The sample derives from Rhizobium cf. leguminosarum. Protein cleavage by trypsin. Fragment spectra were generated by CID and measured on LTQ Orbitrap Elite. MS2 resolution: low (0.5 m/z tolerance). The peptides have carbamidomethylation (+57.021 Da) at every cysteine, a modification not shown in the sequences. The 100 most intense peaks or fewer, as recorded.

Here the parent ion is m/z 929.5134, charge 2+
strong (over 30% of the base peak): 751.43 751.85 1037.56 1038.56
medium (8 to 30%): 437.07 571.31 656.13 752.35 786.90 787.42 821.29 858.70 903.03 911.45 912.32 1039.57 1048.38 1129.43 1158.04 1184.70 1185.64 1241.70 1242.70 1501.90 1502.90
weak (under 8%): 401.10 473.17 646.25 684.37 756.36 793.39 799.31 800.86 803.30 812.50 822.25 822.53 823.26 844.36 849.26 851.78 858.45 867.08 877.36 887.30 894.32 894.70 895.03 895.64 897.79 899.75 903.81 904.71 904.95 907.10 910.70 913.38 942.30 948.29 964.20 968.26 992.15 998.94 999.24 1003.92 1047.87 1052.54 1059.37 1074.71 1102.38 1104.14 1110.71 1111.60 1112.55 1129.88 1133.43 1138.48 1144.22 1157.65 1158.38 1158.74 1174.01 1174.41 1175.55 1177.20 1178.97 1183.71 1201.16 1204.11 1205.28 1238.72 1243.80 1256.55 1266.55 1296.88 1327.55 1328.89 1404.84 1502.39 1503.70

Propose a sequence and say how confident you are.
EGVAPYGFPQQLGLLLR
Probability correct: 0.99

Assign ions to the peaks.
{"571.31": "y5", "684.37": "y6 +L", "812.50": "y7 +Q", "1037.56": "y9 +PQ", "1184.70": "y10 +F", "1241.70": "y11 +G", "1404.84": "y12 +Y", "1501.90": "y13 +P", "751.43": "y13++", "787.42": "y14++ +A", "821.29": "b8", "1174.41": "b11 +PQQ", "656.13": "b7-H2O", "803.30": "b8-H2O", "1327.55": "b13-NH3", "646.25": "a7", "822.25": "b8 13C", "1038.56": "y9 13C", "1175.55": "b11 13C", "1242.70": "y11 13C"}

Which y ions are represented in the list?
y5, y6, y7, y9, y10, y11, y12, y13 and y14.